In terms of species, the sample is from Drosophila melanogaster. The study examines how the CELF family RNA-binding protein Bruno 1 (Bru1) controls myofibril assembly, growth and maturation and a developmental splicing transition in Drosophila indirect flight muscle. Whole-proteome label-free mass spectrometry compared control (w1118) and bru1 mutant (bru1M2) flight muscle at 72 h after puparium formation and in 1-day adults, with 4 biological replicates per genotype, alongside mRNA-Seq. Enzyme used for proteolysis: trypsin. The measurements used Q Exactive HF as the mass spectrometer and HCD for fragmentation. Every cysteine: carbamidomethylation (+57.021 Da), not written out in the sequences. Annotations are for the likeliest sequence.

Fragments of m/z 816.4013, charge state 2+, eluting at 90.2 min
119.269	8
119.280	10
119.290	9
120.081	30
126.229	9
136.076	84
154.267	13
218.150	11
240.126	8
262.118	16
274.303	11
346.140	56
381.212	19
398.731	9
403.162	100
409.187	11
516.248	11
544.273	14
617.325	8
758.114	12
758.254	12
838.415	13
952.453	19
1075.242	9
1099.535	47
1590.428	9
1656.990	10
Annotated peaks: y2 218.15, y3 381.21, y4 544.27, y6 838.42, y7 952.45, y8 1099.54, b3-NH3 346.14, b4-NH3 403.16, b5-NH3 516.25, internal FN 262.12, internal FNF 409.19, Imm-F 120.08, Imm-Y 136.08
Proposed sequence: QAYGLFNFFYYAK
Estimated confidence: 99%
Modifications: none
Elemental formula: C83H106N16O19
Calculated mass: 1630.7820 Da
Precursor error: +3.7 ppm
Intensity explained: 76%
Measured neutral mass: 1630.788 Da